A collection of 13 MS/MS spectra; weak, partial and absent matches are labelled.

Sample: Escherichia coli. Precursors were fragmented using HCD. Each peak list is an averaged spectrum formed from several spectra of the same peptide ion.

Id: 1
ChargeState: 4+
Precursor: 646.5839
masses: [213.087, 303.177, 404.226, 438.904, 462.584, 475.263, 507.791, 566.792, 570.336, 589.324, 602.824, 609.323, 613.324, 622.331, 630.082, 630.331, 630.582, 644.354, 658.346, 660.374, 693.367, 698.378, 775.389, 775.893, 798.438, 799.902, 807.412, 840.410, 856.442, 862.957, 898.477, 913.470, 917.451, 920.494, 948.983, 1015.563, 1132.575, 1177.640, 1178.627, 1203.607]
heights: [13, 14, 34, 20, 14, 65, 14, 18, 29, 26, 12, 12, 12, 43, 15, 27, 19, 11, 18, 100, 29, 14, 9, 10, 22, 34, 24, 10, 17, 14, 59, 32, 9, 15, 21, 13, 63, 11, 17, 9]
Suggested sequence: QAGIAMPQVAIYHAPDINAFATGAR (probable)
Modified residues: none
Theoretical neutral mass: 2582.3064 Da
Explained intensity: 39%
Marked peaks:
303.18	y3
404.23	y4
475.26	y5
566.79	y11^2+
622.33	y6
693.37	y7
799.90	y15-H2O^2+
807.41	y8
920.49	y9
948.98	y18-H2O^2+
1132.58	y11
1203.61	y12

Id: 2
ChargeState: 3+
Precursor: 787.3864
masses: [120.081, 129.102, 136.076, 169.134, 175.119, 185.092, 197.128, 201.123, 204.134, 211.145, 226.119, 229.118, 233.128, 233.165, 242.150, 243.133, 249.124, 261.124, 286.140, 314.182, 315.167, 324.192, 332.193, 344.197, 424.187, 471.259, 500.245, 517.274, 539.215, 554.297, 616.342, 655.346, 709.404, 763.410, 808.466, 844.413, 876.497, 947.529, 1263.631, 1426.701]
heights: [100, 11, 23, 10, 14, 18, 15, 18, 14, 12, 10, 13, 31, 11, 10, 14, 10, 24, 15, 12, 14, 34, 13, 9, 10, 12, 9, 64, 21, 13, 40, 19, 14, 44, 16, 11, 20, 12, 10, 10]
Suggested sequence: Q(-17.03)VLFTTPYYDN(+0.98)SALFVGQQGK (secure)
Modified residues: cyclisation to pyroglutamate on Q1 and deamidation on N11
Theoretical neutral mass: 2359.1372 Da
Explained intensity: 71%
Marked peaks:
120.08	immonium F
129.10	y1-H2O
136.08	immonium Y
204.13	y2
233.13	internal PY-CO
249.12	internal FT
261.12	internal PY
314.18	y3-H2O
315.17	y3-NH3
324.19	b3
332.19	y3
424.19	internal PYY
471.26	b4
500.25	y5-NH3
517.27	y5
539.22	internal PYYD
554.30	b5-H2O
616.34	y6
655.35	b6-H2O
763.41	y7
876.50	y8
947.53	y9

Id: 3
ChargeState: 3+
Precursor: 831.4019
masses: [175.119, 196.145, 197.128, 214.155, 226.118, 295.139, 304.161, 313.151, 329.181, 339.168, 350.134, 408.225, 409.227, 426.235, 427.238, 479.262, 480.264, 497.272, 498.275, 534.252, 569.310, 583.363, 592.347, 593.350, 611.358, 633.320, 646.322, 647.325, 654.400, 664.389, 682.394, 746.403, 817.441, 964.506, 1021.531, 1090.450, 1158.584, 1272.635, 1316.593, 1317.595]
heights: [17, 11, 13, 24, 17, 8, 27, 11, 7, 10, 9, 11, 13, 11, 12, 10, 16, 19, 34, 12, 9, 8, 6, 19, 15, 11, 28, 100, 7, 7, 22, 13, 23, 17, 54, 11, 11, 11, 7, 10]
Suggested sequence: QINNHN(+0.98)ANEAINHGFALVTEER (outside chance); or QINN(+0.98)HNANEAINHGFALVTEER (outside chance); or QINNHNAN(+0.98)EAINHGFALVTEER (outside chance); or QIN(+0.98)NHNANEAINHGFALVTEER (outside chance)
Localization is not certain.
Marked peaks for the leading candidate:
175.12	y1
214.16	a2
304.16	y2
339.17	b3-NH3
409.23	y7^2+
534.25	y4
633.32	y5
746.40	y6
817.44	y7
964.51	y8
1021.53	y9
1090.45	b10-NH3
1158.58	y10
1272.64	y11
1316.59	b12-H2O
1317.60	b12-H2O 13C

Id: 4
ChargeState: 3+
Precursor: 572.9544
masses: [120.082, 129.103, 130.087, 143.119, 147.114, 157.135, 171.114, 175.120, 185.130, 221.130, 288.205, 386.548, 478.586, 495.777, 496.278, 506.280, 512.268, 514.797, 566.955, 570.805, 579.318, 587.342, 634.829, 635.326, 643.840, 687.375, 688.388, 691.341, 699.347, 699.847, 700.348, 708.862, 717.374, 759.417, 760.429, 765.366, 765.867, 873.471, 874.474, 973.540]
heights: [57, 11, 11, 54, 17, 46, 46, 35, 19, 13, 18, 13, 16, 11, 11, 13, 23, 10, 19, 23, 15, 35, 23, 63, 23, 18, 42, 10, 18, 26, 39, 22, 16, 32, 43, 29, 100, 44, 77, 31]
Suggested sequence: Q(-17.03)ATFEEMIARRPER (probable)
Modified residues: cyclisation to pyroglutamate on Q1
Theoretical neutral mass: 1715.8413 Da
Explained intensity: 31%
Marked peaks:
120.08	immonium F
175.12	y1
478.59	y11^3+
506.28	y8-NH3^2+
512.27	y12^3+
514.80	y8^2+
566.96	parent-H2O^3+
570.81	y9-NH3^2+
579.32	y9^2+
634.83	y10-H2O^2+
635.33	y10-NH3^2+
643.84	y10^2+
708.86	y11-NH3^2+
717.37	y11^2+

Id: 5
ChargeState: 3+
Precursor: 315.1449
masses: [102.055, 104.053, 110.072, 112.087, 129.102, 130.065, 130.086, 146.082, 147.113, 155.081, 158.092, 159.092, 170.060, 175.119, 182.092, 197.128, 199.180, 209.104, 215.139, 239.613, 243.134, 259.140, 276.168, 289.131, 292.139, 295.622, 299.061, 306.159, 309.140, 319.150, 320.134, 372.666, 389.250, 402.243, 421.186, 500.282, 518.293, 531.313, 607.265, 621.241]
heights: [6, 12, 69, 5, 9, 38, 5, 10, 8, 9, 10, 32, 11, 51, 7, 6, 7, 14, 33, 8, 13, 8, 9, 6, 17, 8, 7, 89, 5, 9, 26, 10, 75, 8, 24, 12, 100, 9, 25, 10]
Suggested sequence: QAHWN(+0.98)MR (secure)
Modified residues: deamidation on N5
Theoretical neutral mass: 942.4130 Da
Explained intensity: 50%
Marked peaks:
104.05	immonium M
110.07	immonium H
112.09	immonium R-NH3
158.09	y1-NH3
159.09	immonium W
175.12	y1
182.09	b2-H2O
209.10	internal AH
289.13	y2-NH3
295.62	y4-NH3^2+
306.16	y2
309.14	parent-H2O^3+
319.15	b3-H2O
320.13	b3-NH3
372.67	y5^2+
421.19	y3
607.27	y4
621.24	b5-NH3

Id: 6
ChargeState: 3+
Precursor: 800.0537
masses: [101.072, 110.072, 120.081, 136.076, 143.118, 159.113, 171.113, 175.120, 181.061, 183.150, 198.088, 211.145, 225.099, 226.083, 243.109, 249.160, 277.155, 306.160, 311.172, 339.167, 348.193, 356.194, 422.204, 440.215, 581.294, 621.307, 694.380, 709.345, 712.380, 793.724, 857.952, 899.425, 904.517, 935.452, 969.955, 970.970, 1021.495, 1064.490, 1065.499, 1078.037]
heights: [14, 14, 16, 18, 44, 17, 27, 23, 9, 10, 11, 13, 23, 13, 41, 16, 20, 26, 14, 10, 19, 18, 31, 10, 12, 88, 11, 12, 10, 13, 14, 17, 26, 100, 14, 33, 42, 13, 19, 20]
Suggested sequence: QN(+0.98)LTAPATMIDWRPMVHEMR (probable)
Modified residues: deamidation on N2
Theoretical neutral mass: 2397.1392 Da
Explained intensity: 45%
Marked peaks:
101.07	a1
110.07	immonium H
175.12	y1
226.08	b2-H2O
306.16	y2
339.17	b3-H2O
440.22	b4-H2O
621.31	y9^2+
899.43	y7
935.45	y15^2+
970.97	y16^2+
1021.50	y17^2+
1078.04	y18^2+

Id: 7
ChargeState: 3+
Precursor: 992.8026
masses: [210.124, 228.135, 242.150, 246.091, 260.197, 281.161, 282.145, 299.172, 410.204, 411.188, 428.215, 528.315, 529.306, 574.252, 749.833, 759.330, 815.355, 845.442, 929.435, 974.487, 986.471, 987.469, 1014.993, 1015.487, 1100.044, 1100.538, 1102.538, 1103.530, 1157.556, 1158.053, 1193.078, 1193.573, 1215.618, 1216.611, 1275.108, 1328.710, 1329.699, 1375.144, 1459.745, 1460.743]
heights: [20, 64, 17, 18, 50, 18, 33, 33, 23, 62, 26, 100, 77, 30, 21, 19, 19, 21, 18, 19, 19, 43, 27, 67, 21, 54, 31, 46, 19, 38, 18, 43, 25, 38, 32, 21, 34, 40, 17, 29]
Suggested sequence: QVAEYADGIGPDYHMLIEETSQPGN(+0.98)IK (secure)
Modified residues: deamidation on N25
Theoretical neutral mass: 2975.3859 Da
Explained intensity: 74%
Marked peaks:
210.12	b2-H2O
228.14	b2
260.20	y2
281.16	b3-H2O
282.15	b3-NH3
299.17	b3
410.20	b4-H2O
411.19	b4-NH3
428.22	b4
529.31	y5
574.25	b5-NH3
749.83	b14-H2O^2+
759.33	b7-H2O
815.36	b15-H2O^2+
845.44	y8
929.44	b9-H2O
974.49	y9
986.47	b10-H2O
1015.49	y18^2+
1100.54	y20^2+
1103.53	y10
1158.05	y21^2+
1193.57	y22^2+
1216.61	y11
1275.11	y23^2+
1329.70	y12
1375.14	y25^2+
1460.74	y13

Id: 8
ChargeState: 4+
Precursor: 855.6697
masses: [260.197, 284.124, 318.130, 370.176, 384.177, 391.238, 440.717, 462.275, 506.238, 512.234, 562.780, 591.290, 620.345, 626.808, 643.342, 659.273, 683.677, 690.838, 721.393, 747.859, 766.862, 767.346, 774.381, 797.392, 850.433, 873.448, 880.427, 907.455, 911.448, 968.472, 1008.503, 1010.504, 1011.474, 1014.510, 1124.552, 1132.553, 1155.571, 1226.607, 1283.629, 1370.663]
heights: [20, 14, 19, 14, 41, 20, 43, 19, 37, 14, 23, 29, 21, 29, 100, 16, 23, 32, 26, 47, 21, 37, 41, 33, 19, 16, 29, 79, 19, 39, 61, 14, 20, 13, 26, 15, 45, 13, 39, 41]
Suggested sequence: REAEGSHIMLGAQNVDLN(+0.98)LSGAFTGETSAAMLK (secure)
Modified residues: deamidation on N18
Theoretical neutral mass: 3418.6497 Da
Explained intensity: 72%
Marked peaks:
260.20	y2
318.13	internal ETS
384.18	b7^2+
391.24	y3
440.72	b8^2+
462.28	y4
506.24	b9^2+
562.78	b10^2+
591.29	b11^2+
620.35	y6
626.81	b12^2+
690.84	b13^2+
721.39	y7
747.86	b14^2+
767.35	b7
797.39	b15^2+
850.43	y8
880.43	b8
907.46	y9
911.45	b17^2+
1008.50	y10
1011.47	b9
1124.55	b10
1155.57	y11
1226.61	y12
1283.63	y13
1370.66	y14

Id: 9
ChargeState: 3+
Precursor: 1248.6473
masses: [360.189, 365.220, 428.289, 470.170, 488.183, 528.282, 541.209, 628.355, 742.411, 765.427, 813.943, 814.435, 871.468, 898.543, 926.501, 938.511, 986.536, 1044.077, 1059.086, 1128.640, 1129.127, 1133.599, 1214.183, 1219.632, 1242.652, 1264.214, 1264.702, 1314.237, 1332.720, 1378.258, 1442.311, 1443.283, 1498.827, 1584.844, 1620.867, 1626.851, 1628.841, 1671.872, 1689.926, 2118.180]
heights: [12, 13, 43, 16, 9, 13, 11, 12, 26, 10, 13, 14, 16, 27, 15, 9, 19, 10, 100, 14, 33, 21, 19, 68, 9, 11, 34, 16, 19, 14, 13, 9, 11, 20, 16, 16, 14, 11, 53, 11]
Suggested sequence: QSGMTAGDLQQVTGIGLSTLQN(+0.98)YEAGLRQPSIPAIK (probable)
Modified residues: deamidation on N22
Theoretical neutral mass: 3742.9200 Da
Explained intensity: 28%
Marked peaks:
428.29	y4
488.18	b5-NH3
1044.08	y19^2+
1129.13	y21^2+
1214.18	y23^2+
1242.65	parent-H2O^3+
1264.70	y24^2+
1314.24	y25^2+
1378.26	y26^2+
1442.31	y27^2+
1498.83	y28^2+
1584.84	y30^2+

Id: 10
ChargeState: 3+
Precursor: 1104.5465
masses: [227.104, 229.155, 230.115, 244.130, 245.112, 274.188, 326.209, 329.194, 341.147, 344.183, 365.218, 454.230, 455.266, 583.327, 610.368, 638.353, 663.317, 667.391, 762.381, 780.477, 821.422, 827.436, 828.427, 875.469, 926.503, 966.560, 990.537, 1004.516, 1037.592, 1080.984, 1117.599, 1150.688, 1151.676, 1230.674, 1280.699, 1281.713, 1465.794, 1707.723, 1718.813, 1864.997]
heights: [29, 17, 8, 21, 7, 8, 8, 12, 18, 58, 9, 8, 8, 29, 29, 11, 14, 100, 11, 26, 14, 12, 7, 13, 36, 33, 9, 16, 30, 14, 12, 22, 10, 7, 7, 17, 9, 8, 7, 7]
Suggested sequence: PYIIVFLNKC(+57.02)DMVDDEELLELVEMEVR (probable)
Modified residues: carbamidomethylation on C10
Theoretical neutral mass: 3310.6175 Da
Explained intensity: 12%
Marked peaks:
274.19	y2
663.32	y5
762.38	y6
875.47	y7
1004.52	y8
1117.60	y9
1230.67	y10
1718.81	y14

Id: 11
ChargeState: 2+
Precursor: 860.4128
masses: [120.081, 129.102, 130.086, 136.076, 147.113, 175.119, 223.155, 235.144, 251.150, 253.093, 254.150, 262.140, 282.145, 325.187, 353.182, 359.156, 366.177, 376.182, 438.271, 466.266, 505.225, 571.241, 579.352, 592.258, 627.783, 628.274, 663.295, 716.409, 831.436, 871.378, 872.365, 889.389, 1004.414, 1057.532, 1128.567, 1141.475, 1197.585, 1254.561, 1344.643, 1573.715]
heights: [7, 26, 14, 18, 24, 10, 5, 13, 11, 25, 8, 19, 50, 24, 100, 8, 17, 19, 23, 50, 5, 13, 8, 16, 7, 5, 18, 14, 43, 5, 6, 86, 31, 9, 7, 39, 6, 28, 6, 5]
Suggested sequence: Q(-17.03)VAAILHDPEASENDK (secure)
Modified residues: cyclisation to pyroglutamate on Q1
Theoretical neutral mass: 1718.8111 Da
Explained intensity: 94%
Marked peaks:
129.10	y1-H2O
130.09	y1-NH3
147.11	y1
223.16	internal LH-CO
251.15	internal LH
253.09	internal HD
254.15	a3
262.14	y2
282.15	b3
325.19	a4
353.18	b4
359.16	y3-NH3
366.18	internal LHD
376.18	y3
438.27	a5
466.27	b5
505.23	y4
571.24	y10^2+
579.35	b6
592.26	y5
627.78	y11^2+
628.27	y11^2+ 13C
663.30	y6
716.41	b7
831.44	b8
871.38	y8-H2O
872.37	y8-NH3
889.39	y8
1004.41	y9
1057.53	b10
1128.57	b11
1141.48	y10
1197.59	b12-H2O
1254.56	y11
1344.64	b13
1573.72	b15

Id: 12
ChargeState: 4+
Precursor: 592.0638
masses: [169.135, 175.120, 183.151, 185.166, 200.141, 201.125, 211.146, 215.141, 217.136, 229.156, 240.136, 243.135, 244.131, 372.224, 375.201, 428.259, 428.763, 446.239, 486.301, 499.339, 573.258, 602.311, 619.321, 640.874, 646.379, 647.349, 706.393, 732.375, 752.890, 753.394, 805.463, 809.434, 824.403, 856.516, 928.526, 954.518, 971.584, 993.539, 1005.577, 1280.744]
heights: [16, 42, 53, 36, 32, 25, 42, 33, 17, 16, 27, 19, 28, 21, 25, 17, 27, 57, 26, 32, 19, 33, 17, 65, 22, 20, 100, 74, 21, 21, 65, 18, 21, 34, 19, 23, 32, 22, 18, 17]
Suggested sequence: QKQYAPMSVAQQSLVLFAAER (probable)
Modified residues: none
Theoretical neutral mass: 2364.2260 Da
Explained intensity: 29%
Marked peaks:
175.12	y1
240.14	b2-NH3
375.20	y3
428.26	internal QSLV
446.24	y4
619.32	b5
706.39	y6
805.46	y7
1005.58	y9

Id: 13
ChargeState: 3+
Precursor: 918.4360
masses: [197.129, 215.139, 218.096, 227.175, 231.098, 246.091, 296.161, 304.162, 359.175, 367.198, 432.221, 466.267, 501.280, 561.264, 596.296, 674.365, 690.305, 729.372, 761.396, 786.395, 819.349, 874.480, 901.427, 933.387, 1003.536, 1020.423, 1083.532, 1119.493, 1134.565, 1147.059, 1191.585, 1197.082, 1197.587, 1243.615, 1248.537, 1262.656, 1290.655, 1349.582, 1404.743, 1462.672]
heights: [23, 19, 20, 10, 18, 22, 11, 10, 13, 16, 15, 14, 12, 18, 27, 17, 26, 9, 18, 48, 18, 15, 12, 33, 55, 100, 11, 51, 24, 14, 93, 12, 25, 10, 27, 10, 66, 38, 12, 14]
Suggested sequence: Q(-17.03)LAAVAHSLEMGVLTEVSN(+0.98)EEEQER (secure)
Modified residues: cyclisation to pyroglutamate on Q1 and deamidation on N19
Theoretical neutral mass: 2752.2862 Da
Explained intensity: 45%
Marked peaks:
197.13	a2
215.14	internal LT
231.10	internal TE
296.16	b3
304.16	y2
367.20	b4
432.22	y3
466.27	b5
561.26	y4
596.30	b12^2+
674.37	b7
690.31	y5
761.40	b8
819.35	y6
874.48	b9
1134.57	b11
1191.59	b12
1262.66	a13
1290.66	b13